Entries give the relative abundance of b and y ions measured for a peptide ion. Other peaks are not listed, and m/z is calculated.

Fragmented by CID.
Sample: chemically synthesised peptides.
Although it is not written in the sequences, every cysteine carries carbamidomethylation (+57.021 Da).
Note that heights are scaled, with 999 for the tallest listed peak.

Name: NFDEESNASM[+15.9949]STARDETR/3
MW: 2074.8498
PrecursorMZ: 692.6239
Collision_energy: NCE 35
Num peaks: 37
203.108 1 y3++
262.119 52 b2
276.167 11 y2
338.672 1 y5++
374.191 7 y6++
377.146 15 b3
405.209 3 y3
424.715 6 y7++
468.231 9 y8++
506.188 17 b4
520.236 3 y4
541.748 13 y9++
585.264 71 y10++
620.783 45 y11++
635.231 24 b5
676.337 8 y5
677.804 64 y12++
721.320 183 y13++
722.263 37 b6
747.374 1 y6
778.818 2 b14++
785.842 100 y14++
836.306 5 b7
836.331 5 b15++
848.422 1 y7
850.363 200 y15++
900.852 11 b16++
907.877 999 y16++
951.376 1 b17++
981.411 12 y17++
994.375 1 b9
1082.490 1 y9
1141.410 1 b10
1169.521 1 y10
1228.442 1 b11
1329.490 1 b12
1400.527 1 b13

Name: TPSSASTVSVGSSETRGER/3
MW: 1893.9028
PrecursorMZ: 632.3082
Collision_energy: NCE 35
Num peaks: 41
181.095 3 y3++
199.108 63 b2
259.146 27 y4++
286.140 47 b3
304.162 9 y2
309.670 28 y5++
361.183 36 y3
373.172 152 b4
374.191 78 y6++
444.209 45 b5
461.223 32 y8++
517.284 46 y4
531.241 157 b6
539.268 126 y10++
582.784 118 y11++
618.332 113 y5
632.289 2 b7
632.318 2 y12++
682.842 145 y13++
726.358 552 y14++
731.357 29 b8
747.374 44 y6
761.876 244 y15++
767.871 7 b16++
796.382 37 b17++
805.392 491 y16++
818.389 33 b9
834.406 31 y7
848.908 999 y17++
860.903 43 b18++
897.435 85 y18++
917.457 13 b10
921.438 30 y8
974.479 8 b11
978.460 27 y9
1061.511 8 b12
1077.528 9 y10
1148.543 1 b13
1164.560 4 y11
1277.586 1 b14
1522.746 3 y15

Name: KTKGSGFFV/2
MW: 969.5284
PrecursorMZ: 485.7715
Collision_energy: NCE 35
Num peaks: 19
208.137 1 b4++
230.150 75 b2
265.155 302 y2
280.164 4 b6++
353.698 48 b7++
358.245 53 b3
371.200 18 y7++
412.223 26 y3
415.266 35 b4
427.232 999 b8++
469.245 52 y4
502.298 29 b5
556.277 13 y5
559.320 40 b6
613.298 58 y6
706.388 413 b7
741.393 111 y7
842.441 360 y8
853.457 199 b8

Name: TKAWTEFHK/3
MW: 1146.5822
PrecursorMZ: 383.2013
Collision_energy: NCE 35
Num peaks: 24
147.113 64 y1
151.097 4 b3++
216.124 120 y3++
230.150 158 b2
244.137 37 b4++
280.645 106 y4++
284.172 48 y2
294.661 62 b5++
301.187 33 b3
331.169 112 y5++
359.182 92 b6++
424.208 65 y6++
431.240 324 y3
459.727 999 y7++
487.266 135 b4
501.246 328 b8++
523.775 136 y8++
560.283 227 y4
588.314 43 b5
661.330 144 y5
717.357 35 b6
847.410 11 y6
864.425 11 b7
918.447 3 y7

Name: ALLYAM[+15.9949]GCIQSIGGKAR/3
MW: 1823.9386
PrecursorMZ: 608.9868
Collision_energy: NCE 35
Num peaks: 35
175.119 7 y1
185.128 37 b2
216.140 10 y4++
246.156 7 y2
298.213 103 b3
301.193 5 y6++
344.709 19 y7++
374.251 12 y3
431.272 8 y4
461.276 51 b4
465.280 23 y9++
488.294 39 y5
532.313 66 b5
545.295 91 y10++
573.806 217 y11++
601.378 35 y6
647.324 233 y12++
679.348 40 b6
682.842 692 y13++
688.410 30 y7
736.370 17 b7
764.374 999 y14++
790.402 26 b15++
816.469 20 y8
820.916 685 y15++
825.921 30 b16++
877.458 11 y16++
896.400 4 b8
929.553 7 y9
1009.485 8 b9
1089.583 6 y10
1137.543 1 b10
1146.605 1 y11
1224.575 1 b11
1451.702 1 b14

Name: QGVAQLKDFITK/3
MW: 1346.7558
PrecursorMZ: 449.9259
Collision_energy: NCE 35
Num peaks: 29
147.113 69 y1
181.126 3 y3++
186.087 10 b2
248.160 113 y2
254.660 10 y4++
285.156 18 b3
312.174 26 y5++
356.193 29 b4
361.245 74 y3
363.219 14 b7++
420.732 5 b8++
484.251 3 b5
494.267 7 b9++
496.792 329 y8++
508.313 159 y4
532.311 999 y9++
550.809 5 b10++
581.845 168 y10++
597.336 12 b6
601.332 94 b11++
610.356 60 y11++
623.340 414 y5
725.430 2 b7
751.435 103 y6
840.457 1 b8
864.519 29 y7
987.526 1 b9
992.578 1 y8
1100.610 1 b10

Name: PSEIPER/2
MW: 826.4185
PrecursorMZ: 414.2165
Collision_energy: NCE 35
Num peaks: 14
175.119 108 y1
185.092 259 b2
257.653 1 y4++
304.162 15 y2
314.135 329 b3
322.174 2 y5++
365.690 8 y6++
401.214 999 y3
427.219 273 b4
514.298 401 y4
524.271 8 b5
643.341 750 y5
653.314 60 b6
730.373 645 y6